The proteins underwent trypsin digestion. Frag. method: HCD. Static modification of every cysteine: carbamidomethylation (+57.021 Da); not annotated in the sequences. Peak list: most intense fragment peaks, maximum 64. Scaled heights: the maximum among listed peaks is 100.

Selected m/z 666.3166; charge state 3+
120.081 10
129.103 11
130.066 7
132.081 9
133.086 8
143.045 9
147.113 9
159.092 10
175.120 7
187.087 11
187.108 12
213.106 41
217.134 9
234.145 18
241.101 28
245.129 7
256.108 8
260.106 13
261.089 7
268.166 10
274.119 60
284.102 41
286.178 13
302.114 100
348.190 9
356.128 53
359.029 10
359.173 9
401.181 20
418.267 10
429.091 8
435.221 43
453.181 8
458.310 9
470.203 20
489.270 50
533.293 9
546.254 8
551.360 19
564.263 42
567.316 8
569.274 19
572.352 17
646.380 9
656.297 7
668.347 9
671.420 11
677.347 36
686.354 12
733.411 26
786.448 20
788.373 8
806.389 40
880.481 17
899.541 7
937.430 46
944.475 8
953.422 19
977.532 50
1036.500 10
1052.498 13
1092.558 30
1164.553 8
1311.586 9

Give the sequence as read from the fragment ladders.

The precursor is at m/z 666.3166, its charge is 3+, and its neutral mass is 1995.928 Da.

In the y series, reading runs from the C-terminus and begins at water plus a proton (19.018):
y1 147.113: +128.095 = K
y2 234.145: +87.032 = S
y3 348.190: +114.045 = N
y4 435.221: +87.031 = S
y5 564.263: +129.042 = E
y6 677.347: +113.084 = L/I
y7 806.389: +129.042 = E
y8 937.430: +131.041 = M
y9 1036.500: +99.070 = V
y10 1164.553: +128.053 = Q
y11 1311.586: +147.033 = M(+15.99)
Remainder from the last y ion to MH+: 685.35 = an unread stretch

From the N-terminus, the b series, with one proton (1.007) as its origin:
b2 302.114: +301.107 = a gap that may be D + W (this step gives no order)
b3 401.181: +99.067 = V
b? 686.354: +285.173 = an unread stretch

Combined: {301.107}V{285.173}M[Oxidation]QVMELESNSK. These steps give only the mass of each gap. L is written for L/I.

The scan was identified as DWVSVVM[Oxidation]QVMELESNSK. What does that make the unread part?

301.107 Da is DW, whose residues add up to 301.106.
285.173 Da is SVV, whose residues add up to 285.169.
The whole peptide comes to 1995.928 Da, against 1995.928 measured.

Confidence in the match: good, 90%
Not ruled out: DWVSVVMQVM[Oxidation]ELESNSK (speculative, 5%)
Marked peaks for the first candidate: y1+ = 147.113, y2+ = 234.145, y3+ = 348.190, y4+ = 435.221, y5+ = 564.263, y6+ = 677.347, y7+ = 806.389, y8+ = 937.430, y9+ = 1036.500, y10+ = 1164.553, y11+ = 1311.586, y11++ = 656.297, b2+ = 302.114, b3+ = 401.181, b6+ = 686.354, y1-H2O+ = 129.103, y5-H2O+ = 546.254, y7-H2O+ = 788.373, b2-H2O+ = 284.102, b4-H2O+ = 470.203, b5-H2O+ = 569.274, b6-H2O+ = 668.347, a2+ = 274.119, internal VS = 187.108, internal ME = 261.089, internal VSV-H2O = 268.166, internal VSV = 286.178, internal QVM = 359.173, imm W = 159.092